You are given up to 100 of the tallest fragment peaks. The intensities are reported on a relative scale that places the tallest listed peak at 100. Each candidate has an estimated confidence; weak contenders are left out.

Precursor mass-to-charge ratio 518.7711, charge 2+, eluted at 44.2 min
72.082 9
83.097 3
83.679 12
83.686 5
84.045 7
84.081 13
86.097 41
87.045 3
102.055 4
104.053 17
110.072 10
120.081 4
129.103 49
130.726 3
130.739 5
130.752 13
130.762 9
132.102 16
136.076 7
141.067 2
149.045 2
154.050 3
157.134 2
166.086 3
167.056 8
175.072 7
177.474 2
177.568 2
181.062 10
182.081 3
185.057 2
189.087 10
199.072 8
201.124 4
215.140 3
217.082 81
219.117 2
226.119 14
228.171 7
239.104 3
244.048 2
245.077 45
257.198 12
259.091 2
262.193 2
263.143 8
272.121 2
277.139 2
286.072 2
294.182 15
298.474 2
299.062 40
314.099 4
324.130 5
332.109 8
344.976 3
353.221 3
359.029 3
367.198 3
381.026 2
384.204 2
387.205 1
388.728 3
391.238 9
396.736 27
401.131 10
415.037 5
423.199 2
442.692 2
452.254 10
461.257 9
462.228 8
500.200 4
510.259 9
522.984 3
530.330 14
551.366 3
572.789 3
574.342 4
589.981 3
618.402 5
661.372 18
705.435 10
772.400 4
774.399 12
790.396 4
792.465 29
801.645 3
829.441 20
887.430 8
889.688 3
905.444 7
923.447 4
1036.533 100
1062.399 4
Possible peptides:
* DESSVKKMI: confident, 99%
Modified residues: none; Molecular formula: C43H77N11O16S; Monoisotopic mass: 1035.5270 Da; Backbone bonds with an ion: 7 of 8; Protein match: Beta-catenin-like protein 1 (CTNNBL1, Q8WYA6); Location: 78-86; Organism: Homo sapiens; Neutral mass: 1035.528 Da; Order not shown by the fragments: V5-K6
Interpreted peaks: y1 132.102, y2 263.143, y3 391.238, y5 618.402, y6 705.435, y6(2+) 353.221, y7 792.465, y7(2+) 396.736, y8(2+) 461.257, b2 245.077, b3 332.109, b7 774.399, b8 905.444, y8-H2O(2+) 452.254, b3-H2O 314.099, b4-H2O 401.131, b5-H2O 500.200, b8-H2O 887.430, a2 217.082, p-NH3(2+) 510.259, p 1036.533, int(SS) 175.072, int(VK) 228.171, int(KK) 257.198, imm(V) 72.082, imm(E-H2O) 84.045, imm(K-NH3) 84.081, imm(L/I) 86.097, imm(E) 102.055, imm(M) 104.053

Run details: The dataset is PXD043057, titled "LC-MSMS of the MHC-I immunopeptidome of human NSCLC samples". The sample under study is from Homo sapiens. Take into account that no protease digestion was applied to these peptides. The instrument in this experiment was orbitrap.